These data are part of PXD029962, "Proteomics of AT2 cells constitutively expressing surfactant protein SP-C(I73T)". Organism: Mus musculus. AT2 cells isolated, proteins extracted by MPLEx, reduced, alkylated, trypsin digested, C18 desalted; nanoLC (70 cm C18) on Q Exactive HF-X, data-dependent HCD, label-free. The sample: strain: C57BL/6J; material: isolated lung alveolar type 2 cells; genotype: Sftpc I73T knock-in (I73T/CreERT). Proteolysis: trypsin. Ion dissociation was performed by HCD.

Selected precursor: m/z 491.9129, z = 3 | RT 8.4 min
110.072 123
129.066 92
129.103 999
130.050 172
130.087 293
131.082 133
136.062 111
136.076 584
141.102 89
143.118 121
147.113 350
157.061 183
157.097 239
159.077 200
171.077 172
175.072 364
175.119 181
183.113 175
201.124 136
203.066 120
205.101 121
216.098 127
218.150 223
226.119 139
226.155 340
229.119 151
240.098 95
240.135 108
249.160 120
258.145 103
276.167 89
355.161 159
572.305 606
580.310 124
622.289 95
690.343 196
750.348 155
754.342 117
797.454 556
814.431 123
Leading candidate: DSTSASQPKPQEAK (confidence 0.90)
Calculated mass: 1472.7107 Da; Precursor error: +4.2 ppm; Share of listed intensity explained: 46%; Organism: Mus musculus; Neutral mass: 1472.717 Da; Residues the ladder does not order: D1-S2, T3-Q7, P8-K9, P10-E12
Assignments:
y1-H2O+	129.10
y1-NH3+	130.09
y1+	147.11
a2+	175.07
y2-NH3+	201.12
b2+	203.07
y2+	218.15
internal-PQE	355.16
y5+	572.31
internal-PKPQE	580.31
y7+	797.45